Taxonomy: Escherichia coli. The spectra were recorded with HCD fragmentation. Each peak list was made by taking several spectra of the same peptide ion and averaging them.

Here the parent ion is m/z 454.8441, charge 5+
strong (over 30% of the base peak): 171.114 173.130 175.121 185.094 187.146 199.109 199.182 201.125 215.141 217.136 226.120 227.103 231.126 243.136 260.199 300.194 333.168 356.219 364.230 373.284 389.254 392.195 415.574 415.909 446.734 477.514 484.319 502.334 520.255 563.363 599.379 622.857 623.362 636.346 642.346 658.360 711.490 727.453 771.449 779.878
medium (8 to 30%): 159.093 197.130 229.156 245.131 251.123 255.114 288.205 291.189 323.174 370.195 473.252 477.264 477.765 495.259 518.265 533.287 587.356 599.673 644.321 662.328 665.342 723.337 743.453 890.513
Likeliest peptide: LSKEYDHIKDVN[Deamidated]DLPELLK
Probability: 0.90
Lower-ranked matches: n/a
PTMs: deamidation on N12
Share of listed intensity explained: 25%
Protein: Inorganic pyrophosphatase (ppa, P0A7A9)
Organism: Escherichia coli
Residues whose order the peaks leave open: L1-S2, K3-D13, P15-E16, L18-K19
What each peak is:
173.130: a2
187.146: y3^2+
201.125: b2
260.199: y2
291.189: y5-H2O^2+
300.194: y5^2+
356.219: int(ELL)
373.284: y3
484.319: y4-H2O
520.255: b13^3+
599.379: y5
779.878: b13^2+